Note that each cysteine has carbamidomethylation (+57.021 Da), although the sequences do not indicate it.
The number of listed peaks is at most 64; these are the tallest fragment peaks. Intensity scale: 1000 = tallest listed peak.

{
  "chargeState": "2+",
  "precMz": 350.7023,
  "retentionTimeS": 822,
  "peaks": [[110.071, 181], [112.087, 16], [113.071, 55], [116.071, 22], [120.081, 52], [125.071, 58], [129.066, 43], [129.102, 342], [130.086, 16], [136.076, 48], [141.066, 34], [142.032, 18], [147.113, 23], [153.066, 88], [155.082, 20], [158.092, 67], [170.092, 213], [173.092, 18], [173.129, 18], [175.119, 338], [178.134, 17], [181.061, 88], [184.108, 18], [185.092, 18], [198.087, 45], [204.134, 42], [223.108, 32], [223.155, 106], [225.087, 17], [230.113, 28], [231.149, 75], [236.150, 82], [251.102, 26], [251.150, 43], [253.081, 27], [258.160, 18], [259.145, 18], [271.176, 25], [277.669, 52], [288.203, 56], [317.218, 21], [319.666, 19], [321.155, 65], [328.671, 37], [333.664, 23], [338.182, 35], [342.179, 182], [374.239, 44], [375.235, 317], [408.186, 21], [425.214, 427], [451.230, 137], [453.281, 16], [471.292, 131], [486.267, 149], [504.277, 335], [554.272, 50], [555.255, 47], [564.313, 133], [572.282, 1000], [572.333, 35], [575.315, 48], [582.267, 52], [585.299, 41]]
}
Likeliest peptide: GATPGLGK
Est. probability: 90%
Formula: C30H53N9O10; Monoisotopic mass: 699.3915 Da; Mass error: -2.1 ppm; Intensity explained: 14%; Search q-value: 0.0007; Species: Phaffia rhodozyma; Stretches of unproven order: G1-A2
Fragment annotation: y1 at 147.113; y2 at 204.134; y3 at 317.218; y4 at 374.239; y5 at 471.292; y5(2+) at 236.150; b2 at 129.066; b3 at 230.113; y1-H2O at 129.102; y1-NH3 at 130.086; y6-H2O(2+) at 277.669

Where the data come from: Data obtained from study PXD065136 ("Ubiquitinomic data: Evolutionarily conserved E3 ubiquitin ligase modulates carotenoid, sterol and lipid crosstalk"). The material is from Phaffia rhodozyma. Experimental condition: strain: CBS 6938; genotype: wild type; material: cells; time: 12 h culture; extract: K-ε-GG ubiquitin remnant peptide enrichment. Protein digestion was performed with trypsin. Instrument = Q Exactive HF-X; fragmentation = HCD.